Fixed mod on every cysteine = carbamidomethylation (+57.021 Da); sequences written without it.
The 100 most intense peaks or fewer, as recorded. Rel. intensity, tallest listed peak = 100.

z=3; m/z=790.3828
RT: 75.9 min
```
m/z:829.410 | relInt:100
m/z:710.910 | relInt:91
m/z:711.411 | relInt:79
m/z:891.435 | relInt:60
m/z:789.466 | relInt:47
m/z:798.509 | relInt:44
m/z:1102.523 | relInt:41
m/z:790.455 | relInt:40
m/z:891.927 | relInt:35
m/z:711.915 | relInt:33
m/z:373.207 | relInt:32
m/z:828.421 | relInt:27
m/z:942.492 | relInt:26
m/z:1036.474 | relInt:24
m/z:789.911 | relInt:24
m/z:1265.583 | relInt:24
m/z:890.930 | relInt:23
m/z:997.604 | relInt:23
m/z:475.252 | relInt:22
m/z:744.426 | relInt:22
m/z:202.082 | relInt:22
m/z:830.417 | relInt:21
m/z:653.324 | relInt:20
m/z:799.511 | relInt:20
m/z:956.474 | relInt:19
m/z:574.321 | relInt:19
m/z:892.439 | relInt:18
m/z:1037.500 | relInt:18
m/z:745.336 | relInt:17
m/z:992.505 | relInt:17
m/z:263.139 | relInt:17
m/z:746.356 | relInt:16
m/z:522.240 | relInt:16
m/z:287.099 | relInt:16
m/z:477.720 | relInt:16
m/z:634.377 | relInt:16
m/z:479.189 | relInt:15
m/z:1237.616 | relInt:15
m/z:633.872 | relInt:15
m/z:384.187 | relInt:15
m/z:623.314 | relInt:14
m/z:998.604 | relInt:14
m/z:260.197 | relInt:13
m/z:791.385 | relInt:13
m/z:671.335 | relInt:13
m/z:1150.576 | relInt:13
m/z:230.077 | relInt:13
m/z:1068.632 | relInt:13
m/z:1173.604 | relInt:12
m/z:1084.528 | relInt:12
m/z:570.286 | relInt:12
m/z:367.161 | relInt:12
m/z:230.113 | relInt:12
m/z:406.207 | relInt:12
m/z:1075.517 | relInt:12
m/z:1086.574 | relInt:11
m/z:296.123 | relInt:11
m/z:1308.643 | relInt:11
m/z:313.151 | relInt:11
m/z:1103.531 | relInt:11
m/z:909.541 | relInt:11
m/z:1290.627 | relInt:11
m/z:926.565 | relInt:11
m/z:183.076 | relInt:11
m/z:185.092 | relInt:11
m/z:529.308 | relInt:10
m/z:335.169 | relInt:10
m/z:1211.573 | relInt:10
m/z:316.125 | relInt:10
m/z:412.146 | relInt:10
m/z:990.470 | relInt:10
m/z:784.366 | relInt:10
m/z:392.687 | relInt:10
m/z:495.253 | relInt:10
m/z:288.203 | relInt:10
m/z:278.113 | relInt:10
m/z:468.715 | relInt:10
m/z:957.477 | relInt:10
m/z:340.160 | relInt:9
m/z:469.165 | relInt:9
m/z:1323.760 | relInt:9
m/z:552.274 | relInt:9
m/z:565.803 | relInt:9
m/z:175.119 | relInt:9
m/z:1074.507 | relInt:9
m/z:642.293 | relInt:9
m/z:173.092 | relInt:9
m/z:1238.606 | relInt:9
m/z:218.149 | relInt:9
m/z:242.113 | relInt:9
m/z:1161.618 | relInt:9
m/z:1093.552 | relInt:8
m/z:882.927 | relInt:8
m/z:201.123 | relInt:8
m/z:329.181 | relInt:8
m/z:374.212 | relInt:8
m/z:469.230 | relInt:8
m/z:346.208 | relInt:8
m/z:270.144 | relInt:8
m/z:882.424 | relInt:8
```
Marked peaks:
201.123,y2-NH3
218.149,y2
230.113,b2
270.144,internal-TAP
313.151,b3-H2O
329.181,y3-NH3
346.208,y3
384.187,b4-H2O
475.252,y4
552.274,b6-H2O
570.286,b6
574.321,y5
653.324,b7-H2O
671.335,b7
744.426,y7
784.366,precursor-H2O^3+
891.435,y18-H2O^2+
990.470,b10
992.505,y9
1086.574,y11-CH4SO
1093.552,y10
1150.576,y11
1173.604,y12-CH4SO
1237.616,y12
1290.627,y13-H2O
1308.643,y13
Putative IDs:
  QTTAPATMSTAASGTTM[+15.9949]GLVEQAK, 99%
Modifications: oxidation on M17 | Formula: C96H165N27O38S2 | Bond coverage: 14 of 23 | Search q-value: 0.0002 | Organism: Mus musculus | Residues the ladder does not order: Q1-T2, T3-A6, M8-T10, T16-M17, G18-L19, A23-K24

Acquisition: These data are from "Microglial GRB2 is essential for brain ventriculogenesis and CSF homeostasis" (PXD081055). Species: Mus musculus. Sample conditions: material: whole brain; genotype: wild type (Grb2 fl/fl control). Cleavage enzyme: trypsin. Instrument: Q Exactive Plus; fragmentation: HCD.